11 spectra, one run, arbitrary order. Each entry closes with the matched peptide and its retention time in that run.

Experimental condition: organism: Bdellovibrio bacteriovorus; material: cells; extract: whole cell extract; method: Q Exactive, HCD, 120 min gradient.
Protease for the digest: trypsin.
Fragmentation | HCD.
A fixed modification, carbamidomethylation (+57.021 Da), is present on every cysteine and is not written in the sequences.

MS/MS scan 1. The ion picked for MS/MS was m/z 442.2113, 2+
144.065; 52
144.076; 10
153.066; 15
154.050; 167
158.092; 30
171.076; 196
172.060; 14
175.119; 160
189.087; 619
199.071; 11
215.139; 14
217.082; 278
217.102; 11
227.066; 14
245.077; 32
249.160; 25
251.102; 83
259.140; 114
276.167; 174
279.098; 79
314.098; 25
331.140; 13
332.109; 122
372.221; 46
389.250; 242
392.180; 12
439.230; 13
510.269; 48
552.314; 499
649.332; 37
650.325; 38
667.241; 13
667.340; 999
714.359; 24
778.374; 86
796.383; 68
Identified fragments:
y1 +R	175.119
y2 +T	276.167
y3 +L	389.250
y4 +Y	552.314
y5 +D	667.340
y6 +E	796.383
b2 +SE	217.082
b3 +D	332.109
y1-NH3	158.092
y2-NH3	259.140
y3-NH3	372.221
y5-H2O	649.332
y6-H2O	778.374
b2-H2O	199.071
b3-H2O	314.098
a2	189.087
int LT	215.139
int ED-H2O	227.066
int ED	245.077
int DY-CO	251.102
int DY	279.098
int DYL	392.180
First choice: SEDYLTR
Probability: 99%
tR = 53.2 min

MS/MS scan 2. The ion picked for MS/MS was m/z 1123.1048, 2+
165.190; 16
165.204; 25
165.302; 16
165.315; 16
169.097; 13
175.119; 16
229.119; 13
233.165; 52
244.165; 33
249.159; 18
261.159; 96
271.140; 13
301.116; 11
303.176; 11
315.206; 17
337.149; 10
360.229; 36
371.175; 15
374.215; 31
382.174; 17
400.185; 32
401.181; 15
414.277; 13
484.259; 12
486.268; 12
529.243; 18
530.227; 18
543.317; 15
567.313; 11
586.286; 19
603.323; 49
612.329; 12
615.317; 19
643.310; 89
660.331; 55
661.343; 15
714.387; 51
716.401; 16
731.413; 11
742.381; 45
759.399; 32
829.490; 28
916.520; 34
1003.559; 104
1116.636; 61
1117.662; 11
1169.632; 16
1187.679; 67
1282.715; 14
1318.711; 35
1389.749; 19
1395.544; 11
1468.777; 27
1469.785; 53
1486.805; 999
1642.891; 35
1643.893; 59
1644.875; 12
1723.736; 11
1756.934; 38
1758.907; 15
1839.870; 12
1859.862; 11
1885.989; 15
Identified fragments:
y1 +R	175.119
y2 +Q	303.176
y3 +A	374.215
y6 +LTQ	716.401
y7 +L	829.490
y8 +S	916.520
y9 +S	1003.559
y10 +I	1116.636
y11 +A	1187.679
y12 +M	1318.711
y13 +A	1389.749
y14 +P	1486.805
y17 +NGV	1756.934
y18 +E	1885.989
b2 +FL	261.159
b3 +V	360.229
b5 +EN	603.323
b6 +G	660.331
b7 +V	759.399
b16	1642.891
y4-H2O	484.259
y14-H2O	1468.777
y14-NH3	1469.785
b5-NH3	586.286
b6-NH3	643.310
b7-NH3	742.381
a2	233.165
int PA	169.097
int VE	229.119
int NGV	271.140
int ENG	301.116
int PAMA	371.175
int VENG	400.185
b16 M+1	1643.893
First choice: FLVENGVPAMAISSLLTQAQR
Probability: 99%
tR = 137.0 min

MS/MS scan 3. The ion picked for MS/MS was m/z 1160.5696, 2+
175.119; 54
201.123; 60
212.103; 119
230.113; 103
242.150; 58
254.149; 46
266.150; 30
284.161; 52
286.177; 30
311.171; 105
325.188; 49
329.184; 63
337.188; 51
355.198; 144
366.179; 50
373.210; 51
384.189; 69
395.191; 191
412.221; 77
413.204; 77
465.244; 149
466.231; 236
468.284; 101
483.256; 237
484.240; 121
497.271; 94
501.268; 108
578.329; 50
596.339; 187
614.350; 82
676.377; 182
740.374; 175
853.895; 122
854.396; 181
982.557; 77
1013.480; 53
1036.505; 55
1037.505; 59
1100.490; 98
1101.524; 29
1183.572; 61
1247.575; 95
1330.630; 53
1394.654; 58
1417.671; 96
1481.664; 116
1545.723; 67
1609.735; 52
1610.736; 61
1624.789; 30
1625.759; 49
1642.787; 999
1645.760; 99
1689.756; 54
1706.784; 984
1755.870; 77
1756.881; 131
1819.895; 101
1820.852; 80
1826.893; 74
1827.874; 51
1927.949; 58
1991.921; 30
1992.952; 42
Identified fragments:
y1 +R	175.119
y6	740.374
y9 +SAD	1013.480
y10 +S	1100.490
y11 +F	1247.575
y12 +F	1394.654
y13 +S	1481.664
y15 +GA	1609.735
y16 +P	1706.784
y16++	853.895
y17 +L	1819.895
y19 +TA	1991.921
b2 +QT	230.113
b3 +V	329.184
b5 +TA	501.268
b6 +L	614.350
y6-CH4SO	676.377
y10-CH4SO	1036.505
y11-CH4SO	1183.572
y13-CH4SO	1417.671
y15-CH4SO	1545.723
y16-CH4SO	1642.787
y16-NH3	1689.756
y17-CH4SO	1755.870
y19-CH4SO	1927.949
y20-NH3++	1037.505
b2-H2O	212.103
b3-H2O	311.171
b4-H2O	412.221
b4-NH3	413.204
b5-H2O	483.256
b5-NH3	484.240
b6-H2O	596.339
int TV	201.123
int TAL	286.177
int TVTA	373.210
y16++ M+1	854.396
y15 M+1	1610.736
y17-CH4SO M+1	1756.881
First choice: QTVTALPGASFFSSADSFAM(ox)IR
Probability: 99%
tR = 132.8 min

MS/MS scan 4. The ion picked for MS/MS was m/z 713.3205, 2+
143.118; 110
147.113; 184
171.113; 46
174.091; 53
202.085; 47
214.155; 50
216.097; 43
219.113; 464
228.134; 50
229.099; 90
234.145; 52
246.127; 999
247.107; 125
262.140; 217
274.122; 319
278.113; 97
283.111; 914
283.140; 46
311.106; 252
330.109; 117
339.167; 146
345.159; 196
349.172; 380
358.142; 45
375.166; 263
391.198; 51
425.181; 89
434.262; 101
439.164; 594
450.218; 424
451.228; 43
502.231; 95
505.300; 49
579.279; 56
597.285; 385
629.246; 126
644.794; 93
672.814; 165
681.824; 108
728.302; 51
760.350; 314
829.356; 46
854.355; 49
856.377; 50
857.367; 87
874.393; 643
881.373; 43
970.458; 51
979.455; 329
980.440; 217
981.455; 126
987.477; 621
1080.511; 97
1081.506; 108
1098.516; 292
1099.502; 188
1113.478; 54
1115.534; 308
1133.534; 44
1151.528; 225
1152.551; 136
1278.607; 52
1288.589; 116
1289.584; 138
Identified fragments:
y1 +K	147.113
y2 +D	262.140
y3 +S	349.172
y4 +T	450.218
y5 +F	597.285
y6 +Y	760.350
y7 +N	874.393
y8 +I	987.477
y9 +Q	1115.534
y10 +Y	1278.607
b2 +M(ox)Y	311.106
b3 +Q	439.164
b6 +INY	829.356
y5-H2O	579.279
y7-H2O	856.377
y7-NH3	857.367
y8-NH3	970.458
y9-NH3	1098.516
b2-CH4SO	247.107
b3-CH4SO	375.166
a2	283.111
int IN	228.134
int NY	278.113
int INY	391.198
int NYF	425.181
First choice: M(ox)YQINYFTSDK
Probability: 99%
Probable co-eluting peptide: CIATPDMMATVSK/2 at m/z 712.83, with y2 234.145, b2 274.122, b3 345.159, y4 434.262, y5 505.300, y9 979.455, y10 1080.511
tR = 93.5 min

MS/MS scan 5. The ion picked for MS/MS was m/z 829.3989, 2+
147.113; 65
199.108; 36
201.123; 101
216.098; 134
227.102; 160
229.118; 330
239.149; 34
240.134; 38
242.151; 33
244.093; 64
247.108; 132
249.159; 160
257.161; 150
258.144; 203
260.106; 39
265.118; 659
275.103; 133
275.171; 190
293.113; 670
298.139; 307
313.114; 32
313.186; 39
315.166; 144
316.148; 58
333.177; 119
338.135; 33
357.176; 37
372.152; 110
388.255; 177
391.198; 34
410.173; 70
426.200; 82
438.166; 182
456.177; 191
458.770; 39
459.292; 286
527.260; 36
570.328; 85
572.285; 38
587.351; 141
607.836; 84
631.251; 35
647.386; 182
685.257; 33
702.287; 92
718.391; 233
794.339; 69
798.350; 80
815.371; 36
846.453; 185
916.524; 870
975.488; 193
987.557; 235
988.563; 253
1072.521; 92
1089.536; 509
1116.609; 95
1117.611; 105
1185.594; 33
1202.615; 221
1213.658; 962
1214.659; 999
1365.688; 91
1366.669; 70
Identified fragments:
y1 +K	147.113
y2 +Q	275.171
y3 +I	388.255
y4 +A	459.292
y5 +Q	587.351
y6 +M	718.391
y7 +Q	846.453
y8 +E	975.488
y9 +N	1089.536
y10 +L	1202.615
y11 +Y	1365.688
b2 +EY	293.113
b3 +Y	456.177
y2-H2O	257.161
y2-NH3	258.144
y5-NH3	570.328
y10-NH3	1185.594
b2-H2O	275.103
b3-H2O	438.166
b6-H2O	794.339
a2	265.118
int NE-CO	216.098
int IQ	242.151
int NE	244.093
int QM	260.106
int QAI	313.186
int LNE	357.176
int NEQ	372.152
int YLN	391.198
First choice: EYYLNEQMQAIQK
Probability: 99%
tR = 97.4 min

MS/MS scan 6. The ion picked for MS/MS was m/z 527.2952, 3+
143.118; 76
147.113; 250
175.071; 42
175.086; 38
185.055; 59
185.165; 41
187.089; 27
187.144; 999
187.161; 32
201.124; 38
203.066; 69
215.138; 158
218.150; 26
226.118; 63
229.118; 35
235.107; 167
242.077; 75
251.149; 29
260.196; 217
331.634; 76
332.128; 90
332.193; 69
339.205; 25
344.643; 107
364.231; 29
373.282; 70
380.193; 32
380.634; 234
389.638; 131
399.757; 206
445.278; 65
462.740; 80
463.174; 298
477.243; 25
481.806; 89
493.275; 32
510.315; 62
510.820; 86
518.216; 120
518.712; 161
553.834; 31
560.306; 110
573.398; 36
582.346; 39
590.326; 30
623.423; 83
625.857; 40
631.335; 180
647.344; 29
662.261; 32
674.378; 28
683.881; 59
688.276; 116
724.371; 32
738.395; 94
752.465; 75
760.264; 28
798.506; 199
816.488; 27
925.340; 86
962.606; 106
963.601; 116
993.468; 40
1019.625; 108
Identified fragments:
y1 +K	147.113
y2 +L	260.196
y3 +I	373.282
y3++	187.144
y5 +HL	623.423
y6 +E	752.465
y8 +PI	962.606
y8++	481.806
y9 +G	1019.625
y9++	510.315
y10++ +S	553.834
y11++ +G	582.346
y12++ +S	625.857
b2 +TL	215.138
int HLI	364.231
int IEH	380.193
int PIEH	477.243
int IEHL	493.275
int PIEHL	590.326
y8 M+1	963.601
First choice: TLDSGSGPIEHLILK
Probability: 99%
tR = 101.4 min

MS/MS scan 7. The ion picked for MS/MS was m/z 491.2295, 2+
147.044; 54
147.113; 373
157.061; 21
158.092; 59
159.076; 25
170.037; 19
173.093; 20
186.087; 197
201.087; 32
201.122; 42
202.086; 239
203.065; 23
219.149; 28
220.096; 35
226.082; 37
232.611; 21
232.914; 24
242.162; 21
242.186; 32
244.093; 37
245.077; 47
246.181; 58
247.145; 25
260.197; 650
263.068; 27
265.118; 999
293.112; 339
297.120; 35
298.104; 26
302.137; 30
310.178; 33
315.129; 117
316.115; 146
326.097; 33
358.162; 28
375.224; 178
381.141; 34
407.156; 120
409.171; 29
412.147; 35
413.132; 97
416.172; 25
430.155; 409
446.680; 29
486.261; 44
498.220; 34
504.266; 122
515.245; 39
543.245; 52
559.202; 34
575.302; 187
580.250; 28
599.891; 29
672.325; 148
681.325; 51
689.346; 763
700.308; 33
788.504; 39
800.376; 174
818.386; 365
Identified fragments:
y1 +K	147.113
y2 +I	260.197
y3 +D	375.224
y4 +E	504.266
y5 +A	575.302
y6 +N	689.346
y7 +E	818.386
b2 +YE	293.112
b3 +N	407.156
y2-H2O	242.186
y6-NH3	672.325
y7-H2O	800.376
a2	265.118
int NA-CO	158.092
int AE-CO	173.093
int NA	186.087
int AE	201.087
int EN-H2O	226.082
int EN	244.093
int ED	245.077
int ENA-H2O	297.120
int AED-H2O	298.104
int ENA	315.129
int AED	316.115
int EDI	358.162
int NAED	430.155
First choice: YENAEDIK
Probability: 99%
tR = 44.7 min

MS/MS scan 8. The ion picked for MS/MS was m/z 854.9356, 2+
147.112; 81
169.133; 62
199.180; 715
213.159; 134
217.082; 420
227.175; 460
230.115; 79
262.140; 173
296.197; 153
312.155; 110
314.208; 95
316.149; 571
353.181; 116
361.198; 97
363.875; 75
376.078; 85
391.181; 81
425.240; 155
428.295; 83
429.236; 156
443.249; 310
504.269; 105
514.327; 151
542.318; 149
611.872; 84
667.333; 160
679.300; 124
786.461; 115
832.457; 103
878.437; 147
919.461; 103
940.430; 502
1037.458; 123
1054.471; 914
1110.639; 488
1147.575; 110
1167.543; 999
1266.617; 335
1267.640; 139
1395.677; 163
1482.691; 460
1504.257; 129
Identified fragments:
y1 +K	147.112
y2 +D	262.140
y3 +E	391.181
y4 +L	504.269
y5 +Y	667.333
y8 +GSE	940.430
y9 +N	1054.471
y10 +I	1167.543
y11 +V	1266.617
y12 +E	1395.677
y13 +S	1482.691
b2 +LL	227.175
b3 +S	314.208
b4 +E	443.249
b5 +V	542.318
y9-NH3	1037.458
b3-H2O	296.197
b4-H2O	425.240
a2	199.180
a5	514.327
int VI	213.159
int SE	217.082
int SEV	316.149
int LSEV	429.236
First choice: LLSEVINGSEYLEDK
Probability: 99%
tR = 117.5 min

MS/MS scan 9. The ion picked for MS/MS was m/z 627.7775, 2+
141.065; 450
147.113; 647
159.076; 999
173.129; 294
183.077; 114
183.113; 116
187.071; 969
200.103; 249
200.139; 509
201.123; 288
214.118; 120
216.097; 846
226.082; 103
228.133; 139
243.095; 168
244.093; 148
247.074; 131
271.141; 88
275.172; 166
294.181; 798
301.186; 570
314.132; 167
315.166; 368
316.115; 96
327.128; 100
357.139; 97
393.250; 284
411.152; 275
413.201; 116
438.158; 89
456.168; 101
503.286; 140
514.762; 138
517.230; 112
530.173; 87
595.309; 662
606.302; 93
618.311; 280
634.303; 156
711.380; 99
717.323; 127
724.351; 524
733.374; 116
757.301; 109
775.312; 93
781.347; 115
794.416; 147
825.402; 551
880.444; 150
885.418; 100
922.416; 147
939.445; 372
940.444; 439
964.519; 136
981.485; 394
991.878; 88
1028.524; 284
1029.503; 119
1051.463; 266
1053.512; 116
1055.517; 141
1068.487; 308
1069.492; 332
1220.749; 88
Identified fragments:
y1 +K	147.113
y2 +F	294.181
y3 +V	393.250
y5 +SD	595.309
y6 +E	724.351
y7 +T	825.402
y7++	413.201
y8 +N	939.445
y9 +E	1068.487
b2 +GE	187.071
b3 +E	316.115
y8-NH3	922.416
y9-NH3	1051.463
a2	159.076
int NT	216.097
int EN-H2O	226.082
int EN	244.093
y8 M+1	940.444
y9 M+1	1069.492
First choice: GEENTESDVFK
Probability: 99%
tR = 60.1 min

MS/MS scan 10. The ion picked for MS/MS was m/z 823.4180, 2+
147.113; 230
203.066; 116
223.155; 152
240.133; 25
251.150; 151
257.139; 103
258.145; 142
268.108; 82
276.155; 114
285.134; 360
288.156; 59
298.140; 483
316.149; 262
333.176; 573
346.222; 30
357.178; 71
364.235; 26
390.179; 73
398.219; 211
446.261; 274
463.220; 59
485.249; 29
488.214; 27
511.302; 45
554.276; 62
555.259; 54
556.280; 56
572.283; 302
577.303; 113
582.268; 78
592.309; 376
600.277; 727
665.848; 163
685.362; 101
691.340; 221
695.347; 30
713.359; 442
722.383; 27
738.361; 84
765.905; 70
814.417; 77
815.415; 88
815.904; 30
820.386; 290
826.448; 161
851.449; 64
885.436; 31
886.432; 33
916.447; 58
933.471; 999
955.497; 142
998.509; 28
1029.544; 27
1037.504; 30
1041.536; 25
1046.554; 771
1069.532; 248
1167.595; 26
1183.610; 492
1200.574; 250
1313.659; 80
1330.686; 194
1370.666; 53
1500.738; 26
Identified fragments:
y1 +K	147.113
y2 +E	276.155
y3 +G	333.176
y4 +L	446.261
y5 +M	577.303
y6 +N	691.340
y7 +E	820.386
y8 +L	933.471
y9 +I	1046.554
y10 +H	1183.610
y10++	592.309
y11 +F	1330.686
y11++	665.848
y12++ +I	722.383
y13++ +S	765.905
b2 +DS	203.066
b3 +I	316.149
b4 +F	463.220
b5 +H	600.277
b6 +I	713.359
b7 +L	826.448
b8 +E	955.497
b9 +N	1069.532
b10 +M	1200.574
b11 +L	1313.659
b12 +G	1370.666
y2-H2O	258.145
y8-NH3	916.447
y9-NH3	1029.544
b3-H2O	298.140
b5-H2O	582.268
b6-H2O	695.347
a3	288.156
a5	572.283
a6	685.362
a9	1041.536
p-H2O++	814.417
int HI-CO	223.155
int HI	251.150
int FH-CO	257.139
int FH	285.134
int LEN	357.178
int HIL	364.235
int IFH	398.219
int SIFH	485.249
int LENM	488.214
int IFHI	511.302
First choice: DSIFHILENMLGEK
Probability: 99%
tR = 141.6 min

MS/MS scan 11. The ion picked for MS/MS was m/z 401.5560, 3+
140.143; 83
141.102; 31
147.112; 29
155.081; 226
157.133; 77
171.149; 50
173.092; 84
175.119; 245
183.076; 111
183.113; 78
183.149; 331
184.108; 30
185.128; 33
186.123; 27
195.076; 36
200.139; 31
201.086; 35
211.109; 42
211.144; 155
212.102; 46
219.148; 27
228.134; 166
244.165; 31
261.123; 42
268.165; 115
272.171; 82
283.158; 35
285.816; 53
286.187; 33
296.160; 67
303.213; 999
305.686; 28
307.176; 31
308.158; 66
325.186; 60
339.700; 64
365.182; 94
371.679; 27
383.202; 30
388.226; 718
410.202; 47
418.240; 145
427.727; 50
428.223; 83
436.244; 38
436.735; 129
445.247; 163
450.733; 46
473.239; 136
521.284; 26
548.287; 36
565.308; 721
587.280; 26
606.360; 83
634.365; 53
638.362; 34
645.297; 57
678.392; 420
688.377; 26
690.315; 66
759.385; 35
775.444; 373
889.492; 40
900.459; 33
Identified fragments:
y1 +R	175.119
y2 +K	303.213
y3 +D	418.240
y4 +F	565.308
y4++	283.158
y5 +L	678.392
y5++	339.700
y6 +P	775.444
y6++	388.226
y7 +N	889.492
y7++	445.247
b2 +EA	201.086
y2-NH3	286.187
y4-NH3	548.287
y7-H2O++	436.244
y7-NH3++	436.735
b2-H2O	183.076
b3-H2O	296.160
b4-H2O	410.202
a2	173.092
int AI-CO	157.133
int PL-CO	183.149
int NP-CO	184.108
int AI	185.128
int IN-CO	200.139
int PL	211.144
int NP	212.102
int IN	228.134
int INP	325.186
int PLFD	473.239
First choice: EAINPLFDKR
Probability: 99%
tR = 71.2 min